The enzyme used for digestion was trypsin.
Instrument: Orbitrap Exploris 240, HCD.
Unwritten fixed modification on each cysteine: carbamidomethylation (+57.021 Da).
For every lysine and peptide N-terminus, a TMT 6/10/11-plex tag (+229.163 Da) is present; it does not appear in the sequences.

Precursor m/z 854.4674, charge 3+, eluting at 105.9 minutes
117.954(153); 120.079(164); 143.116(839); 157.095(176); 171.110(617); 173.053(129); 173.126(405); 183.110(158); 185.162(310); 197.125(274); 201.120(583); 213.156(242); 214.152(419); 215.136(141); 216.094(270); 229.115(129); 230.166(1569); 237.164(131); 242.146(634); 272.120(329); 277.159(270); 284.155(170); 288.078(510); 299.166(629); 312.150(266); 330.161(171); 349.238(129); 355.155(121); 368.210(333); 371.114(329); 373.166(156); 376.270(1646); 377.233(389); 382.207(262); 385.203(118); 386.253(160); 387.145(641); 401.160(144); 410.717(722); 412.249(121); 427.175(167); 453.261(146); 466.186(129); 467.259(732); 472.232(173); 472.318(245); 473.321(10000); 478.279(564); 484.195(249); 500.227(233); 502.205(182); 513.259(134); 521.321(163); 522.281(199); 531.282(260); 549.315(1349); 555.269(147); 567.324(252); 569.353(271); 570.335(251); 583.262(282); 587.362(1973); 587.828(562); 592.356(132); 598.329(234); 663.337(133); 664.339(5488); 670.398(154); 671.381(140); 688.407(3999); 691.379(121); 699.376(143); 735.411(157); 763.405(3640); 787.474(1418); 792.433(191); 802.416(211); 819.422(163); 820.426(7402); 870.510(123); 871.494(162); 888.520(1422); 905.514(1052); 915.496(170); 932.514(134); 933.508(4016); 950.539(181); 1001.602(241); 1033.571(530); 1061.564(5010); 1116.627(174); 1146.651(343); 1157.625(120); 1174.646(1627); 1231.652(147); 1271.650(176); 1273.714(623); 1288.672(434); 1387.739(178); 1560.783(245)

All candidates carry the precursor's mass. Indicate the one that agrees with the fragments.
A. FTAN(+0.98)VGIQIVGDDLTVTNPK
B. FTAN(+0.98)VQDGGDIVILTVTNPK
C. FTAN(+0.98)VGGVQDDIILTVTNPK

Option A.

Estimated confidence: 0.99
Ions assigned: y2 (473.321) | b6 (820.426) | b4 (664.339) | b8 (1061.564) | b7 (933.508) | y4 (688.407) | b5 (763.405) | y3 (587.362) | y1 (376.270) | b9 (1174.646) | tag ion (230.166) | y6 (888.520) | y5 (787.474) | b3 (549.315) | a7 (905.514) | int GI-CO (143.116) | int VGDD (387.145) | int IQ (242.146) | int GIQ (299.166) | b10 (1273.714) | int GI (171.110) | int TV (201.120) | b2 (478.279) | a8 (1033.571) | int GDD (288.078) | y10 (1288.672) | int IQ-CO (214.152) | int TV-CO (173.126) | b1 (377.233) | a9 (1146.651) | int N(+0.98)VG (272.120) | int IV-CO (185.162) | int LT-H2O (197.125) | y3-H2O (569.353) | int TN (216.094) | int DLT-H2O (312.150) | y3-NH3 (570.335) | b13 (1560.783) | int IV (213.156) | y7 (1001.602) | b6-H2O (802.416) | a6 (792.433) | y11 (1387.739) | y10-NH3 (1271.650) | int VG (157.095) | y8 (1116.627) | int DLT (330.161) | b7-H2O (915.496) | imm F (120.079) | a3 (521.321) | int TV-H2O (183.110) | a5 (735.411) | y4-H2O (670.398) | y9 (1231.652) | int GDDL (401.160) | int LT (215.136) | y4-NH3 (671.381) | y2²⁺ (237.164) | int DL (229.115) | a1 (349.238) | int GD (173.053) | y6-H2O (870.510) | int GIQI (412.249) | b9-NH3 (1157.625) | int N(+0.98)VGI (385.203)